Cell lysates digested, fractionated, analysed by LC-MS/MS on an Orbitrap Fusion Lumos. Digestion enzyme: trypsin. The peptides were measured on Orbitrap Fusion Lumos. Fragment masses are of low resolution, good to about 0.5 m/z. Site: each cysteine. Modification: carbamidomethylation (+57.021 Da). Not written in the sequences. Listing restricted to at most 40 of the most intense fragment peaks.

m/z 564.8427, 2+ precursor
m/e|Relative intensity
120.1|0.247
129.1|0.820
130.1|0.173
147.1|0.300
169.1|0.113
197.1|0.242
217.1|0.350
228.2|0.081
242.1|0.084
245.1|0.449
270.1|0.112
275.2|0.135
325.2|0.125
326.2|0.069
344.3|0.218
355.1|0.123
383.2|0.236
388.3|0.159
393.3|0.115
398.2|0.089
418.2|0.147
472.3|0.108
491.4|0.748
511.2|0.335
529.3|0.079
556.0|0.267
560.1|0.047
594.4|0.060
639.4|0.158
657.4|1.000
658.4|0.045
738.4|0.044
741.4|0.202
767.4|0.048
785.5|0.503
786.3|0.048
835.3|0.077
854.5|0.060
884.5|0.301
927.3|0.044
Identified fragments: 657.4 [y6], 129.1 [y1-H2O], 491.4 [y9++], 785.5 [y7], 245.1 [b2], 217.1 [a2], 884.5 [y8], 147.1 [y1], 556.0 [p-H2O++], 344.3 [b3], 741.4 [b7], 388.3 [y3], 639.4 [y6-H2O], 275.2 [y2], 393.3 [y7++], 472.3 [b4], 854.5 [b8], 786.3 [y7 isotope], 767.4 [y7-H2O], 658.4 [y6 isotope]
Interpretation: FPVKPGDLKK
Confidence in the match: almost certain, 99%
Lower-ranked matches: n/a
Modifications: none; Calculated mass: 1127.6703 Da; Error: +0.5 ppm; Explained intensity: 70%; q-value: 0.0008; Observed mass: 1127.671 Da